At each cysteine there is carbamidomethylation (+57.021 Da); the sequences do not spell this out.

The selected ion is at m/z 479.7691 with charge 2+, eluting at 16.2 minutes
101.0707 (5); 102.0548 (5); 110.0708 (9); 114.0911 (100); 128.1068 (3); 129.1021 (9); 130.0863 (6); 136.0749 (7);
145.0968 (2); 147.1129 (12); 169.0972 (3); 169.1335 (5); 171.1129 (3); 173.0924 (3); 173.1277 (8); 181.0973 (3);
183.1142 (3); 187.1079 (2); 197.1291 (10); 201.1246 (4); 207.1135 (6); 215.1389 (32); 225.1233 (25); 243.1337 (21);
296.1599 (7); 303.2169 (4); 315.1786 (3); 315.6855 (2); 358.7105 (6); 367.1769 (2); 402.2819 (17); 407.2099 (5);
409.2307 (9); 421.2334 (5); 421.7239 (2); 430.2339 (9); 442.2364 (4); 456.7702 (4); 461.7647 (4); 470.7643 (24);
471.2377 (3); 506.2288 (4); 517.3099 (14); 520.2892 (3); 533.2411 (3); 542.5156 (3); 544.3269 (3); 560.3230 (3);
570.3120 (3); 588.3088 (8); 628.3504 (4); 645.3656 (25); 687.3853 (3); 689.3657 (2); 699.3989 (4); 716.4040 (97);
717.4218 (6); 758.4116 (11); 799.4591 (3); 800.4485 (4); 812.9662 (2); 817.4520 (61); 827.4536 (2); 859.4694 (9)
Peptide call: (ac)-VTAQDVRK 0.99
Modifications: acetylation on the N-terminus | Calculated mass: 957.5243 Da | Error: -0.7 ppm | Matched intensity: 71% | Cleavages seen: 7 of 7 | Order not shown by the fragments: none
Explained peaks: [(101.0707, "Q immonium"), (114.0911, "a1"), (129.1021, "y1-H2O"), (130.0863, "y1-NH3"), (145.0968, "TA-CO internal"), (147.1129, "y1"), (173.0924, "TA internal"), (215.1389, "a2"), (225.1233, "b2-H2O"), (243.1337, "b2"), (296.1599, "b3-H2O"), (303.2169, "y2"), (358.7105, "y6++"), (402.2819, "y3"), (409.2307, "y7++"), (470.7643, "p-H2O++"), (517.3099, "y4"), (645.3656, "y5"), (716.4040, "y6"), (817.4520, "y7")]

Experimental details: Sampled organism(s): Homo sapiens. The protease used was trypsin. Fragmentation | HCD.